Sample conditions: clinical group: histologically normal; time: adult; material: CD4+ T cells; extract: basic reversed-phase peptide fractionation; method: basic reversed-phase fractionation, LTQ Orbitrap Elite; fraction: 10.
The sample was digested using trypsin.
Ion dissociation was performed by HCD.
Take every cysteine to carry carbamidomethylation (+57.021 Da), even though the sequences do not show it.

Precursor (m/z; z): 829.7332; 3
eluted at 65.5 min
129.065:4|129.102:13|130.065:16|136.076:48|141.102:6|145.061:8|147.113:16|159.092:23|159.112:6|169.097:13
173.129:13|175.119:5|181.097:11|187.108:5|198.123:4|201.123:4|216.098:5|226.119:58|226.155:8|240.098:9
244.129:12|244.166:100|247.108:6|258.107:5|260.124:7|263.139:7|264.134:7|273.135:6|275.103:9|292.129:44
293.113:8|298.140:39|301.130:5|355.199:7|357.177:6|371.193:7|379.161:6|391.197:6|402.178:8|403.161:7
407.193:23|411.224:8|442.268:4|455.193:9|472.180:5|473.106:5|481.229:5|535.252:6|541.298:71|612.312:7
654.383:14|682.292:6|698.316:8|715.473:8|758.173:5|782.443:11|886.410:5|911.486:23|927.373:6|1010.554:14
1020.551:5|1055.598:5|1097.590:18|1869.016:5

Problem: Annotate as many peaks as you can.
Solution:
mz,ion
147.113,y1
244.166,y2
187.108,y3++
541.298,y5
654.383,y6
782.443,y7
911.486,y8
1010.554,y9
1097.590,y10
145.061,b1
244.129,b2
407.193,b3
535.252,b4
698.316,b5
129.102,y1-H2O
226.155,y2-H2O
355.199,y3-H2O
226.119,b2-H2O
141.102,int(PA-CO)
169.097,int(PA)
216.098,int(TN)
240.098,int(EQ-H2O)
258.107,int(EQ)
263.139,int(VY)
264.134,int(YQ-CO)
273.135,int(NW-CO)
292.129,int(YQ)
298.140,int(PAE)
301.130,int(NW)
357.177,int(VEQ)
371.193,int(EQL)
379.161,int(YTN)
391.197,int(VYQ)
402.178,int(TNW)
411.224,int(LPAE)
455.193,int(YQY)
136.076,immonium Y
159.092,immonium W

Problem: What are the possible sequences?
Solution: (carb)-TVYQYQYTNWSVEQLPAEPK
Est. probability: 0.99